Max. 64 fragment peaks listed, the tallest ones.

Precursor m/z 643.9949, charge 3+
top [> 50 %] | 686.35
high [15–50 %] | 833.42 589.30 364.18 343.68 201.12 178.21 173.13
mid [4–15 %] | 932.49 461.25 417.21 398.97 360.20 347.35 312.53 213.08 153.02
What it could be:
1. SLYLVGSDYVFPQTANR [99%]
PTMs: none
Calculated monoisotopic mass: 1928.9632 Da
Precursor mass error: -0.2 ppm
Matched intensity: 84%
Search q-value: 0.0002
Organism: Mycolicibacterium smegmatis
Measured neutral mass: 1928.963 Da
Residues the ladder does not order: S1-L2, L4-Y9, A15-R17
Peak identities: 173.13 is a2; 201.12 is b2; 343.68 is y6 2+; 360.20 is y3; 364.18 is b3; 417.21 is y7 2+; 461.25 is y4; 589.30 is y5; 686.35 is y6; 833.42 is y7; 932.49 is y8

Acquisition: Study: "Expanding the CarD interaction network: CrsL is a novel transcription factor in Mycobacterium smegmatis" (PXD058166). The biological material was derived from Mycolicibacterium smegmatis. The digesting enzyme was trypsin. Mass spectrometer: Orbitrap Fusion Lumos. Fragmentation method: HCD.